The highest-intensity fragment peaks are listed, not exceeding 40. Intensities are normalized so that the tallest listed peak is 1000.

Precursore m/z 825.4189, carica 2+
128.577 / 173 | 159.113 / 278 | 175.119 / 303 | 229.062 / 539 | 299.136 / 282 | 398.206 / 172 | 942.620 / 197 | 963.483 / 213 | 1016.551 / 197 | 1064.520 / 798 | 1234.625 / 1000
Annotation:
175.119  y_1
963.483  y_8
1064.520  y_9
1234.625  y_11
299.136  b_4-H2O
398.206  b_5-H2O
Assignment: AASSVGITDAVMSWVR [high, 90%]
Error: -0.6 ppm; Explained intensity: 67%; Backbone bonds with an ion: 4 of 15; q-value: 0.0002; Protein's organism: Caenorhabditis elegans; Neutral mass: 1648.823 Da

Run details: Sample organism: Caenorhabditis elegans. The study asks how C. elegans encodes a learned salt concentration, and seeks neuronal targets of the kinase PKC-1. Neuron-specific proteins were biotinylated by pan-neuronal TurboID and enriched with streptavidin. Total and phosphopeptide profiles were then compared between pkc-1 loss-of-function mutants and worms expressing gain-of-function pkc-1 pan-neuronally, in triplicate. Experimental condition: material: whole animals, neuronal proteins labelled by TurboID; genotype: pan-neuronal pkc-1(A160E) gain of function; pan-neuronal TurboID; time: young adult; extract: streptavidin-enriched proteins, total peptides. The protein sample was treated with trypsin for digestion. Peptides were fragmented with HCD and the spectra were recorded on Q Exactive HF.